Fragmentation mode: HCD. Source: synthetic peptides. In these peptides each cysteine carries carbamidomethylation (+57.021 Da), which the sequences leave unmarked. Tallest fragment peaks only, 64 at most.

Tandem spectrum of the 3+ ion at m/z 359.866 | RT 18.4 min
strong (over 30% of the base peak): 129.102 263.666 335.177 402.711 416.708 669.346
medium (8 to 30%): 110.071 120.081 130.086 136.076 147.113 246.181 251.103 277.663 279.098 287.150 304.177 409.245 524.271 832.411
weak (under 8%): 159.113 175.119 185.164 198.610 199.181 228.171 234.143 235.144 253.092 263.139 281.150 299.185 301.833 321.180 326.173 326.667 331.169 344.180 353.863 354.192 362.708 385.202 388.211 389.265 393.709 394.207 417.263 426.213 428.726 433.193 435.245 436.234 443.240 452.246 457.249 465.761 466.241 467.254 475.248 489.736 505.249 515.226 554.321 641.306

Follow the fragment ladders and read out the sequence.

Since the precursor at m/z 359.866 has charge 3+, its neutral mass is 1076.576 Da.

We read the y series from the C-terminus, starting from water plus a proton (19.018):
y1 147.113: +128.095 = K
y2 246.181: +99.068 = V
y3 409.245: +163.064 = Y
y4 524.271: +115.026 = D
The whole peptide (MH+) lies 553.31 above the last y ion, matching an unresolved gap

Starting from a proton (1.007), the b series reads from the N-terminus:
b2 304.177: +303.170 = a gap that could be F + R
b3 417.263: +113.086 = L/I
b4 554.321: +137.058 = H
b5 669.346: +115.025 = D
b6 832.411: +163.065 = Y
How far from the last b ion to MH+ minus water? 227.16 = a gap that could be K + V

So far the sequence reads <gap 303.170>LHDYVK, with masses in place of the unread parts. L is written for L/I.

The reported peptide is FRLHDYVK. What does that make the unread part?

Gap 303.170 -> FR (303.170)
Peptide mass: 1076.577 Da (calculated).

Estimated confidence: 99%
Matched peaks: imm H 110.071; imm F 120.081; y1-H2O 129.102; y1-NH3 130.086; imm Y 136.076; y1 147.113; y2-H2O 228.171; int. YV-CO 235.144; y2 246.181; int. DY-CO 251.103; int. HD 253.092; int. YV 263.139; b4²⁺ 277.663; int. DY 279.098; b2-NH3 287.150; b2 304.177; b5-H2O²⁺ 326.173; b5-NH3²⁺ 326.667; y5²⁺ 331.169; b5²⁺ 335.177; precursor-H2O³⁺ 353.863; precursor-NH3³⁺ 354.192; a3 389.265; y3 409.245; b6²⁺ 416.708; b3 417.263; y7-NH3²⁺ 457.249; y7²⁺ 465.761; b7²⁺ 466.241; int. HDYV 515.226; y4 524.271; b4 554.321; b5 669.346; b6 832.411